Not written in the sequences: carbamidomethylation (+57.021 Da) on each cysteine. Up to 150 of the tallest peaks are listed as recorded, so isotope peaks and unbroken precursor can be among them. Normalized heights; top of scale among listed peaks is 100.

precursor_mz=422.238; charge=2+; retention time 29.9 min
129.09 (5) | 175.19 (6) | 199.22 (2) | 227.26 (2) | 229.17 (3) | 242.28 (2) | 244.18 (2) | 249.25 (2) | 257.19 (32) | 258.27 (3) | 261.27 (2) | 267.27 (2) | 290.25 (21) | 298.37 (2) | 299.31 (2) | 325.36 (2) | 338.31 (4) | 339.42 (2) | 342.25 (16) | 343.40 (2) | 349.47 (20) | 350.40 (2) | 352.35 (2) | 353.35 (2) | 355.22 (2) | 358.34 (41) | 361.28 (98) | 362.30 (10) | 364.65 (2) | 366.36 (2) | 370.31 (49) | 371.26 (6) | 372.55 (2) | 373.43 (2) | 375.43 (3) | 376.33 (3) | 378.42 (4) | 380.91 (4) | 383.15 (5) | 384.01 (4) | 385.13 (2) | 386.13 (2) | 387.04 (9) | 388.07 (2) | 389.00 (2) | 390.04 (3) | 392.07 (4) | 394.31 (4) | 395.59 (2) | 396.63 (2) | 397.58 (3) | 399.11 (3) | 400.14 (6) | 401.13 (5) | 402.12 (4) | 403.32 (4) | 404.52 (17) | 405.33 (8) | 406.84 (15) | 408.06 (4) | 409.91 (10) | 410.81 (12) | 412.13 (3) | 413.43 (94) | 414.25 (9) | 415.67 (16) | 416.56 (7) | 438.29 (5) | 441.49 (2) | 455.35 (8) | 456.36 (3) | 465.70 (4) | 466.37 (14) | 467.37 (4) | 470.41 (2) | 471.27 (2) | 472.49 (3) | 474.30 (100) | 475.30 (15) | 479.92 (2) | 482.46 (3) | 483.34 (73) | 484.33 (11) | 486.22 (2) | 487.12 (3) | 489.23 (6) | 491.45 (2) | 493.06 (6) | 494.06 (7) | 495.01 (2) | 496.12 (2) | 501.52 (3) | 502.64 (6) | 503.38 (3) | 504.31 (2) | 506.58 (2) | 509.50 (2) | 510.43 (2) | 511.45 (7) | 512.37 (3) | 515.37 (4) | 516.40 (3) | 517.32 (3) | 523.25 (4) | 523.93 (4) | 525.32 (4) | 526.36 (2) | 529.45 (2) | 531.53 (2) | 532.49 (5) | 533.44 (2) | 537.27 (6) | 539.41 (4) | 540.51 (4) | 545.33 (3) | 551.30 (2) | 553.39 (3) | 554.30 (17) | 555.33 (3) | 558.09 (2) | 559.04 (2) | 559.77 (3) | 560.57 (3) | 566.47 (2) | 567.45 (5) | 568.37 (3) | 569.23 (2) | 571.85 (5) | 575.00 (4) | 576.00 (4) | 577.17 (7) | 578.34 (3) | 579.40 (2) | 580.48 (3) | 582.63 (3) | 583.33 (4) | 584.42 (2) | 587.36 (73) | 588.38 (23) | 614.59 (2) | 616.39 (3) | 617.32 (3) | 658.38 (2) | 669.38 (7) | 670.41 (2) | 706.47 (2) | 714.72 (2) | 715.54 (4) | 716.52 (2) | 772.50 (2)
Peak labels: y1 175.19, y2 290.25, y3 361.28, y4 474.30, y5 587.36, y6²⁺ 358.34, y7²⁺ 387.04, b2 129.09, b3 257.19, b4 370.31, b5 483.34, b6 554.30, b7 669.38, y6-H2O²⁺ 349.47, b5-NH3 466.37, a4 342.25, prec-H2O²⁺ 413.43, y3 M+1 362.30, b4 M+1 371.26, b5-NH3 M+1 467.37, y4 M+1 475.30, b5 M+1 484.33, b6 M+1 555.33, y5 M+1 588.38, b7 M+1 670.41
Top hit: AGQLLADR 0.99
Modifications: none
Molecular formula: C35H62N12O12
Theoretical neutral mass: 842.4610 Da
Share of listed intensity explained: 63%
Bonds covered: 7 of 7

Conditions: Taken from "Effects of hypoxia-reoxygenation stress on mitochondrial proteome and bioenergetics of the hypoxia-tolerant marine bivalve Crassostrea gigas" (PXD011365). The sample under study is from Magallana gigas. The sample: material: gill mitochondria; extract: phosphoprotein-enriched mitochondrial proteins. Protease used: trypsin. Spectra were acquired by CID fragmentation. Expect fragment mass errors of up to 0.5 m/z.